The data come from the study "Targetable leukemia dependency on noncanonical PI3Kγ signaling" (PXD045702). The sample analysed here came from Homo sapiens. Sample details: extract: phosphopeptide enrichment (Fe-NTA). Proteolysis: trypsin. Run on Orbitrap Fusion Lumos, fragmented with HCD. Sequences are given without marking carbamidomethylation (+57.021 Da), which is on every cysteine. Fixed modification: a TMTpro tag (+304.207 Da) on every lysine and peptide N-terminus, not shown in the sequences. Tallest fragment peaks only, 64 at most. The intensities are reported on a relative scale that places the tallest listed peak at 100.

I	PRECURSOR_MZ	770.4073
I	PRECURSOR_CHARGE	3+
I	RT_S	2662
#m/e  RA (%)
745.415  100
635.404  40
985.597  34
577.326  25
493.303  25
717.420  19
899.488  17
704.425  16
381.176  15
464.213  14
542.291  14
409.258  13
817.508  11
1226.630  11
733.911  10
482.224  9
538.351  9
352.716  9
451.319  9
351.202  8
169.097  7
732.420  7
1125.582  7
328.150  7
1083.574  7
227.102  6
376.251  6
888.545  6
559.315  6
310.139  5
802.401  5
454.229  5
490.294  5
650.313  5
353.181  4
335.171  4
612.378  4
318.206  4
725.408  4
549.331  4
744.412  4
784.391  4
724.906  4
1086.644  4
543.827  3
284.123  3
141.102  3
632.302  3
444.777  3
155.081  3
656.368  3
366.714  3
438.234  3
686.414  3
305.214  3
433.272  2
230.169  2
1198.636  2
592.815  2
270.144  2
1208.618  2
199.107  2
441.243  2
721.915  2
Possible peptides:
1. AGGSPAPGPETPAIS(+79.97)PSK (confidence 99%)
Molecular formula: C86[13C]14H164N21[15N]4O34P; Monoisotopic mass: 2308.1961 Da; Precursor mass error: +1.7 ppm; Explained intensity: 87%; Backbone bonds with an ion: 12 of 17; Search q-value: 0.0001; Protein match: Deoxyuridine 5'-triphosphate nucleotidohydrolase, mitochondrial (DUT, P33316); Residues whose order the peaks leave open: P5-A6, P7-G8, P9-E10, P12-I14
Peak annotations: 141.102 [int(PA-CO)] | 155.081 [int(PG)] | 169.097 [int(PA)] | 199.107 [int(TP)] | 227.102 [int(PE)] | 270.144 [int(TPA)] | 284.123 [int(GPE)] | 305.214 [whole tag] | 310.139 [int(PET-H2O)] | 318.206 [y3²⁺] | 328.150 [int(PET)] | 352.716 [y4-H3PO4²⁺] | 353.181 [int(SPAP)] | 376.251 [b1] | 381.176 [int(PGPE)] | 409.258 [y5-H3PO4²⁺] | 433.272 [b2] | 444.777 [y6-H3PO4²⁺] | 451.319 [y1] | 482.224 [int(PGPET)] | 490.294 [b3] | 493.303 [y7-H3PO4²⁺] | 538.351 [y2] | 542.291 [y7²⁺] | 543.827 [y8-H3PO4²⁺] | 549.331 [a4] | 559.315 [b4-H2O] | 577.326 [b4] | 592.815 [y8²⁺] | 635.404 [y3] | 656.368 [b5-H2O] | 704.425 [y4-H3PO4] | 717.420 [a6] | 733.911 [y12-H3PO4²⁺] | 745.415 [b6] | 784.391 [y4-H2O] | 802.401 [y4] | 817.508 [y5-H3PO4] | 888.545 [y6-H3PO4] | 899.488 [b8] | 985.597 [y7-H3PO4] | 1083.574 [y7] | 1086.644 [y8-H3PO4] | 1125.582 [b10] | 1198.636 [a11] | 1208.618 [b11-H2O] | 1226.630 [b11]